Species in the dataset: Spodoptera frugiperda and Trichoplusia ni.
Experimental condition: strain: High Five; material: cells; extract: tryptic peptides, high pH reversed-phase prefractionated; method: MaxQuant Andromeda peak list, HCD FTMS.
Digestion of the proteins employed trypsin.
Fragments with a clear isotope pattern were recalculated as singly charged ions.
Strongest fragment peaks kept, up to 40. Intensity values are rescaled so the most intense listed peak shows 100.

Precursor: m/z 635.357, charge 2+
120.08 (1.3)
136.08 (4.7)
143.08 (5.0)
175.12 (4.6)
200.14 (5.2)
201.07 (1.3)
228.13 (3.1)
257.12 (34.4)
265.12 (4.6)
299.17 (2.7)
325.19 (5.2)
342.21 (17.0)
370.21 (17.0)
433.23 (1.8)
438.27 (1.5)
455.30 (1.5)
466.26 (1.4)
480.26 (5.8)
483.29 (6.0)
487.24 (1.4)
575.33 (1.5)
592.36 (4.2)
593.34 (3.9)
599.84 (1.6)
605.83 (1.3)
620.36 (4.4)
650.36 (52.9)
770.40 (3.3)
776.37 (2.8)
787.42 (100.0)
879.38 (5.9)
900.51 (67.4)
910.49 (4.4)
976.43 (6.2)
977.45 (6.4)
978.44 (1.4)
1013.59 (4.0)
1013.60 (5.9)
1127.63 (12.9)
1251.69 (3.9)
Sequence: AANILHGLGFTR
Certainty: very strong
Alternative assignments: -
Calculated monoisotopic mass: 1268.6990 Da
Matched intensity: 86%
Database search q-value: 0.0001
Taxon: Trichoplusia ni
Observed mass: 1268.699 Da
Fragment matches:
120.08 → imm F
143.08 → b2
175.12 → y1
200.14 → int NI-CO
228.13 → int NI
257.12 → b3
299.17 → int ANI
342.21 → a4
370.21 → b4
455.30 → a5
466.26 → b5-NH3
480.26 → y4
483.29 → b5
575.33 → y5-H2O
592.36 → a6
593.34 → y5
599.84 → y11++
620.36 → b6
650.36 → y6
770.40 → y7-NH3
787.42 → y7
900.51 → y8
1013.59 → y9
1127.63 → y10